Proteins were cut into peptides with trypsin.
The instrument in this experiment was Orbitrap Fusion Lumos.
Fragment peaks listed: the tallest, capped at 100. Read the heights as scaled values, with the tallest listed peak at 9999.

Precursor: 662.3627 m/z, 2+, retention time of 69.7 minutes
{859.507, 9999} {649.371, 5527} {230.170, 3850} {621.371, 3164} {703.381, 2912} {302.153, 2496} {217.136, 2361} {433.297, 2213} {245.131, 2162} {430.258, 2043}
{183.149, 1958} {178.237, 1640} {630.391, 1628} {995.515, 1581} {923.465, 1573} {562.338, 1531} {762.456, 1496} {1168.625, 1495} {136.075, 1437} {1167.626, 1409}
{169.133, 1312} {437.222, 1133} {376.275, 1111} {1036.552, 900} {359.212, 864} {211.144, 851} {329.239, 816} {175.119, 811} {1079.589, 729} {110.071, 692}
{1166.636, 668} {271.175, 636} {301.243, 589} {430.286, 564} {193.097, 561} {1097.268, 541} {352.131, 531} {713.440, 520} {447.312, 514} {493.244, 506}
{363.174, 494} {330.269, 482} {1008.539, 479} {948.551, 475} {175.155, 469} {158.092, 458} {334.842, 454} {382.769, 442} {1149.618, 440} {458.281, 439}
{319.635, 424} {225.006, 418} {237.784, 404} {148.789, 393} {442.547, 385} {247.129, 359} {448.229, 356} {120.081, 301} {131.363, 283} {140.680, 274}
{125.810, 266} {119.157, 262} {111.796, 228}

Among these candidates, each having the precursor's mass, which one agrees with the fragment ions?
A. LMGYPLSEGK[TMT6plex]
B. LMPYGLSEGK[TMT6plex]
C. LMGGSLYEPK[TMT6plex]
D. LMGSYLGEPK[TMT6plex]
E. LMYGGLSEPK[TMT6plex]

The answer is A.

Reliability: 0.99
Peaks accounted for: Y immonium at 136.075; PL-28 internal at 183.149; PL internal at 211.144; a2 at 217.136; whole tag at 230.170; b2 at 245.131; b3 at 302.153; MGY internal at 352.131; y1 at 376.275; y6(2+) at 430.258; y2 at 433.297; y3 at 562.338; y4 at 649.371; y5 at 762.456; y6 at 859.507; y8 at 1079.589